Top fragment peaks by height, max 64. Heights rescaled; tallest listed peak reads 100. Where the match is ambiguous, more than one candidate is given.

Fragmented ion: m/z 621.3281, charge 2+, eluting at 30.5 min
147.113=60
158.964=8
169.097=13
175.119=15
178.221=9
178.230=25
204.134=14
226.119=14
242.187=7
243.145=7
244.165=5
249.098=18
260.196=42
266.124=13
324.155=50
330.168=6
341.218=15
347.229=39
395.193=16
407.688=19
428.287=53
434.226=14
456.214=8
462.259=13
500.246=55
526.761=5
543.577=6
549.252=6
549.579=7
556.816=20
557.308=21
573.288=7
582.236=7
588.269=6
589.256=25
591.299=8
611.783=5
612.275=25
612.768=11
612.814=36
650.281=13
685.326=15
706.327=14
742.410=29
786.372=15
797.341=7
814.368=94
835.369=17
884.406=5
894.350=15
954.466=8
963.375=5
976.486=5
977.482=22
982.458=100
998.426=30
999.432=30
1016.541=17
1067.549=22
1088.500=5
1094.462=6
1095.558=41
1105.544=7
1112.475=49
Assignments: 147.113 = y1 +K; 260.196 = y2 +I; 428.287 = y4 +PA; 742.410 = y7 +GQE; 500.246 = b4; 685.326 = b6 +GQ; 814.368 = b7 +E; 407.688 = b7^2; 456.214 = b8^2 +P; 982.458 = b9 +A; 242.187 = y2-H2O; 797.341 = b7-NH3; 786.372 = a7; 954.466 = a9; 612.814 = p-NH3^2; 169.097 = internal PA
Match: RVEN[Deamidated]GQEPAIK, 98%
Mods: deamidation on N4; Formula: C52H88N16O19; Monoisotopic mass: 1240.6412 Da; Intensity explained: 43%; Bonds covered: 6 of 10; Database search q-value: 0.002; Protein: Double-stranded RNA-specific adenosine deaminase (Adar, Q99MU3); Location: 361-371; Protein's organism: Mus musculus; Precursor neutral mass: 1240.642 Da

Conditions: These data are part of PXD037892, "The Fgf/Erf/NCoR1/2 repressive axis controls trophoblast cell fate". Sampled organism(s): Mus musculus. The sample: strain: TSGFP trophoblast stem cell line; material: trophoblast stem cells; genotype: Tbl1x-3xFlag overexpression; treatment: PD0325901; dose: 3 µM; extract: anti-FLAG co-immunoprecipitation of nuclear extract, on-bead digest; method: Orbitrap Fusion Lumos. Proteins were cut into peptides with trypsin. The experiment used HCD for fragmentation.